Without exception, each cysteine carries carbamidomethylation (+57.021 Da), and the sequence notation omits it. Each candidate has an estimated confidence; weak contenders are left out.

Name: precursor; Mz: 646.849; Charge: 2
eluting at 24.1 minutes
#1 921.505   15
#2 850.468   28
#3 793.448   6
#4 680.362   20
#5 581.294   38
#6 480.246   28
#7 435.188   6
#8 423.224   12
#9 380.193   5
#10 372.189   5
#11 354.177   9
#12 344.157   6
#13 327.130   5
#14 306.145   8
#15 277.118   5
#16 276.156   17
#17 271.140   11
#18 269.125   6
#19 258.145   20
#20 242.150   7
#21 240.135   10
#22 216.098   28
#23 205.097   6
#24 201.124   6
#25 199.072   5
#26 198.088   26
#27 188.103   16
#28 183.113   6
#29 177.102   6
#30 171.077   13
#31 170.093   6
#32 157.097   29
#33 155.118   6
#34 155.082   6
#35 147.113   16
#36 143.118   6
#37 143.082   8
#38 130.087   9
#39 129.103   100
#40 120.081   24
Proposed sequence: GVNTAGLVTGFEK
Probability correct: 99%
Alternative assignments: none
Modified residues: none | Chemical formula: C57H93N15O19 | Theoretical neutral mass: 1291.6772 Da | Share of listed intensity explained: 87% | Backbone bonds with an ion: 11 of 12 | Residues the ladder does not order: G1-V2
Assignments:
mz,ion
129.10,a2
581.29,y5
157.10,b2
216.10,int NT
850.47,y8
480.25,y4
198.09,int NT-H2O
120.08,imm(F)
680.36,y6
258.15,y2-H2O
276.16,y2
147.11,y1
188.10,int NT-CO
921.51,y9
423.22,y3
271.14,b3
354.18,b4-H2O
130.09,y1-NH3
306.15,int TGF
242.15,int AGL
435.19,int TGFE
205.10,int GF
201.12,int VT
344.16,int NTAG
177.10,int GF-CO
183.11,int VT-H2O
793.45,y7
372.19,b4
277.12,int FE

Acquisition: Peptides were produced with trypsin as the protease. Data acquired on Q Exactive.